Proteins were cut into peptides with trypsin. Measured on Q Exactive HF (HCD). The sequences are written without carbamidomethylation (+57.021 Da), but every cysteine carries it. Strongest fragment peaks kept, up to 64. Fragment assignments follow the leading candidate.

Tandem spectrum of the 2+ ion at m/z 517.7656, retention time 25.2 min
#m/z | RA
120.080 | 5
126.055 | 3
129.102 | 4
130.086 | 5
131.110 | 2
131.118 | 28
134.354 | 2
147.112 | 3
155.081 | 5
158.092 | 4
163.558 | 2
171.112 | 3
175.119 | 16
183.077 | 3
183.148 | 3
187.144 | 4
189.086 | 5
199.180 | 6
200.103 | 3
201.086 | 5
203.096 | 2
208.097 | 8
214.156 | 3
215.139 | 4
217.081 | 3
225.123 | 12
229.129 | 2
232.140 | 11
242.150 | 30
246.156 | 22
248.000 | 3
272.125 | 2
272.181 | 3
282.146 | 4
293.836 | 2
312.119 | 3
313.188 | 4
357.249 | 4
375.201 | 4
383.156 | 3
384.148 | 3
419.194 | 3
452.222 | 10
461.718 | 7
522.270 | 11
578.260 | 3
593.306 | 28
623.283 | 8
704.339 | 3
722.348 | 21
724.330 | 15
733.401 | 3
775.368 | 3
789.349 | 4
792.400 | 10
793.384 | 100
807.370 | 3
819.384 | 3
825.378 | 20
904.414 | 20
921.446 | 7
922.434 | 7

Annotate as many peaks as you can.
147.112 (y1 +K), 593.306 (y5), 722.348 (y6 +E), 793.384 (y7 +A), 921.446 (y8 +Q), 242.150 (b2 +LQ), 313.188 (b3 +A), 130.086 (y1-NH3), 704.339 (y6-H2O), 775.368 (y7-H2O), 904.414 (y8-NH3), 452.222 (y8-H2O++), 225.123 (b2-NH3), 214.156 (a2)

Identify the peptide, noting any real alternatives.
LQAEVAEM[+15.9949]K - strong

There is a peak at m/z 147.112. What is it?
The peak at m/z 147.112 is assigned to y1, which represents the last residue (K), charge 1+.

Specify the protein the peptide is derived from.
Kinesin-like protein KIF21B (KIF21B, O75037), residues 748 to 756.

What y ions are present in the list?
y1, y5, y6, y7 and y8.